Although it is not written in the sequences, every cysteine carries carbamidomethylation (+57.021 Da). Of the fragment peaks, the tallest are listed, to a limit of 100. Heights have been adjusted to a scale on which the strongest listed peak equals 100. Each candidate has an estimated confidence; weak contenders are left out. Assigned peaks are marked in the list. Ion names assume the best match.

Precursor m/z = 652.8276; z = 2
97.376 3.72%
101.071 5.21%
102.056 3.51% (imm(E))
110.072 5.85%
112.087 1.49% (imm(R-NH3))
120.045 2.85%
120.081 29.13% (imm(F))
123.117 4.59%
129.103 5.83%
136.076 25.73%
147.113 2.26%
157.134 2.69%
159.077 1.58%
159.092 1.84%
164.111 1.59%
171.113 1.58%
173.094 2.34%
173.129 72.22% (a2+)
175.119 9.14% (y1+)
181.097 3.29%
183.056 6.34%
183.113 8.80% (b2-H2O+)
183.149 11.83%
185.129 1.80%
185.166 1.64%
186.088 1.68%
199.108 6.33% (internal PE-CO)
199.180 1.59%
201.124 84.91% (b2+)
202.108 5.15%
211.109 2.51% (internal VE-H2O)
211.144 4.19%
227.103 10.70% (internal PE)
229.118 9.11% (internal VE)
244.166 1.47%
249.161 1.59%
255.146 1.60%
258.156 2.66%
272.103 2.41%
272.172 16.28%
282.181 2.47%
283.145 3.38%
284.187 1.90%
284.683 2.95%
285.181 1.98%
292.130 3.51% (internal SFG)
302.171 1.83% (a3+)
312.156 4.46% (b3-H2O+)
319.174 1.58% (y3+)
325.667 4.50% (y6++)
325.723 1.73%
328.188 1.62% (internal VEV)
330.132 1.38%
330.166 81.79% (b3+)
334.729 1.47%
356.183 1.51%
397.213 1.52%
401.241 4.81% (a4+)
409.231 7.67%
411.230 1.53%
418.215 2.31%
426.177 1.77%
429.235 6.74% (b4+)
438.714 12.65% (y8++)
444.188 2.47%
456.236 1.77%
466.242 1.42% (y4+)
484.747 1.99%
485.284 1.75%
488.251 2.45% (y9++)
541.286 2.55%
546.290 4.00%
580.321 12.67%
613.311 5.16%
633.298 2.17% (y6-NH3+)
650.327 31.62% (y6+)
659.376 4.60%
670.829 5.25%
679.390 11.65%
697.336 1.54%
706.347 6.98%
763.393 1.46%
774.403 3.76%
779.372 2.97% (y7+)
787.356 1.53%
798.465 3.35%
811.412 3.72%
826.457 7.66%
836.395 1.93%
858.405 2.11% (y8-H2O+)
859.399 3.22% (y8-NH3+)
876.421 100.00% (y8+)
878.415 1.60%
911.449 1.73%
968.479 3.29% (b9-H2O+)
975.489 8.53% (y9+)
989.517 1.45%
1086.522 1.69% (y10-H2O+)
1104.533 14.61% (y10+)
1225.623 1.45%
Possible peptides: {"TVEVPEPSFGSR": "confident"}
Modified residues: none
Calculated mass: 1303.6408 Da
Precursor mass error: -0.1 ppm
Backbone bonds with an ion: 8 of 11
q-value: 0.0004
Organism: Ectocarpus siliculosus
Neutral mass: 1303.641 Da
Stretches of unproven order: T1-V2, P7-S8, G10-S11

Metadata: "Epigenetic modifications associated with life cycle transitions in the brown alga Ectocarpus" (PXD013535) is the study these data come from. Taxon: Ectocarpus siliculosus. The sample: strain: Ec32; material: histones from isolated nuclei; extract: acid-extracted histones, SDS-PAGE gel band, protease digest. The enzyme used for digestion was trypsin. MS/MS on Q Exactive HF-X, fragmentation by HCD.